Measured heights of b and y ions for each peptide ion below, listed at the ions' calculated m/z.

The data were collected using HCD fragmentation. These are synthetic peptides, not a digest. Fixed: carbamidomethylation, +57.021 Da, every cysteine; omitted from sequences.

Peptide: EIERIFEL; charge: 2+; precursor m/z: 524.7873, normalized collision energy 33
132.102 (1000) (y1) | 243.134 (979) (b2) | 528.278 (269) (b4) | 641.362 (129) (b5) | 677.398 (204) (y5) | 788.430 (634) (b6) | 806.441 (914) (y6) | 917.473 (699) (b7)

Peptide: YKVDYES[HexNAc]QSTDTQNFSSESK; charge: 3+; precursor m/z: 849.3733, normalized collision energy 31
234.145 (480) (y2) | 292.166 (630) (b2) | 391.234 (450) (b3) | 450.219 (170) (y4) | 506.261 (450) (b4) | 537.251 (570) (y5) | 669.324 (120) (b5) | 684.320 (530) (y6) |
798.367 (1000) (b6) | 926.421 (120) (y8) | 1027.469 (540) (y9) | 1142.496 (350) (y10) | 1243.544 (380) (y11) | 1330.576 (530) (y12)

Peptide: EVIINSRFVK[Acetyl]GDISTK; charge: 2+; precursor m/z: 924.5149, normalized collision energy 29
147.113 (520) (y1) | 229.118 (620) (b2) | 248.160 (560) (y2) | 335.193 (1000) (y3) | 342.202 (350) (b3) | 448.277 (890) (y4) | 620.325 (410) (y6) | 697.375 (120) (y12^2) |
753.917 (240) (y13^2) | 790.430 (270) (y7) | 810.459 (270) (y14^2) | 1058.599 (390) (b9) | 1228.705 (380) (b10) | 1393.743 (110) (y12) | 1400.753 (900) (b12) | 1513.837 (320) (b13) |
1600.869 (100) (b14)

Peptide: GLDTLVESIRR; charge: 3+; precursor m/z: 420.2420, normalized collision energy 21
171.113 (90) (b2) | 286.140 (20) (b3) | 380.227 (50) (y6^2) | 436.769 (60) (y7^2) | 487.293 (190) (y8^2) | 544.807 (1000) (y9^2)

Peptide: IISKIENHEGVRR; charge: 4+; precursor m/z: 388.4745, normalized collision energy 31
175.119 (260) (y1) | 227.175 (30) (b2) | 244.159 (30) (y4^2) | 308.680 (20) (y5^2) | 377.209 (50) (y6^2) | 407.559 (80) (b11^3) | 434.231 (160) (y7^2) | 442.241 (310) (y11^3) |
479.936 (90) (y12^3) | 487.310 (30) (y4) | 498.752 (420) (y8^2) | 532.790 (20) (b9^2) | 555.294 (1000) (y9^2) | 561.301 (20) (b10^2) | 610.835 (40) (b11^2) | 619.342 (170) (y10^2) |
662.858 (450) (y11^2)

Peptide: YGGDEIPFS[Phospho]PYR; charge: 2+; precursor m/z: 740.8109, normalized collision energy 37
175.119 (1000) (y1) | 221.092 (200) (b2) | 278.114 (90) (b3) | 393.140 (260) (b4) | 423.681 (60) (y6^2) | 435.235 (450) (y3) | 522.183 (150) (b5) | 846.355 (230) (y6)

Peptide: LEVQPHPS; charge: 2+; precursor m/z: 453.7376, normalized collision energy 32
106.050 (190) (y1) | 203.103 (400) (y2) | 243.134 (810) (b2) | 340.162 (160) (y3) | 437.214 (1000) (y4) | 565.273 (100) (y5) | 664.341 (620) (y6) | 793.384 (320) (y7)

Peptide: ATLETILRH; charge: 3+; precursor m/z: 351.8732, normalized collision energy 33
156.077 (770) (y1) | 173.092 (210) (b2) | 213.135 (20) (y3^2) | 269.677 (60) (y4^2) | 312.178 (290) (y2) | 320.200 (40) (y5^2) | 425.262 (840) (y3) | 538.346 (450) (y4) |
639.394 (1000) (y5) | 768.436 (770) (y6)

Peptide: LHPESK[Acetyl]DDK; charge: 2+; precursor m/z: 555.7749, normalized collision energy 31
147.113 (30) (y1) | 251.150 (640) (b2) | 262.140 (50) (y2) | 430.703 (60) (y7^2) | 499.233 (100) (y8^2) | 547.272 (20) (y4) | 634.304 (90) (y5) | 763.347 (30) (y6) |
849.410 (10) (b7) | 860.400 (1000) (y7)

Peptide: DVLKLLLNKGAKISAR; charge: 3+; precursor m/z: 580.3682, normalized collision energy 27
215.103 (250) (b2) | 351.716 (250) (y7^2) | 574.367 (250) (y5) | 585.870 (750) (y11^2) | 642.411 (1000) (y12^2) | 702.426 (250) (y7) | 706.459 (500) (y13^2) | 763.001 (250) (y14^2)

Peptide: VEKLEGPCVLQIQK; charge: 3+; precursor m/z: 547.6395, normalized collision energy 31
147.113 (320) (y1) | 229.118 (290) (b2) | 275.171 (290) (y2) | 315.203 (30) (y5^2) | 357.213 (40) (b3) | 377.211 (40) (b7^2) | 388.255 (330) (y3) | 457.226 (100) (b8^2) |
470.297 (50) (b4) | 493.279 (230) (y8^2) | 516.314 (480) (y4) | 521.789 (40) (y9^2) | 599.340 (140) (b5) | 627.332 (40) (b11^2) | 629.398 (1000) (y5) | 656.361 (340) (b6) |
706.900 (370) (y12^2) | 728.466 (610) (y6) | 753.414 (40) (b7) | 771.421 (330) (y13^2) | 888.497 (310) (y7) | 913.445 (250) (b8) | 985.550 (50) (y8) | 1012.513 (120) (b9) |
1042.571 (180) (y9) | 1171.614 (100) (y10) | 1284.698 (60) (y11)

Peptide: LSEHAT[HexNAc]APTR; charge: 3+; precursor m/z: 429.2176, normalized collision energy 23
175.119 (230) (y1) | 187.113 (100) (y3^2) | 201.123 (230) (b2) | 373.219 (1000) (y3) | 444.257 (740) (y4) | 467.225 (810) (b4) | 538.262 (950) (b5) | 543.265 (40) (y8^2) |
586.781 (90) (y9^2)

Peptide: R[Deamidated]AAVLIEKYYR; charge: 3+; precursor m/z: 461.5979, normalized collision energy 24
175.119 (10) (y1) | 229.130 (20) (b2) | 315.174 (40) (y4^2) | 338.182 (30) (y2) | 379.695 (30) (y5^2) | 436.237 (100) (y6^2) | 492.779 (300) (y7^2) | 501.246 (110) (y3) |
542.313 (330) (y8^2) | 577.832 (1000) (y9^2) | 613.351 (460) (y10^2) | 629.341 (60) (y4) | 758.383 (70) (y5) | 871.467 (40) (y6) | 984.551 (20) (y7)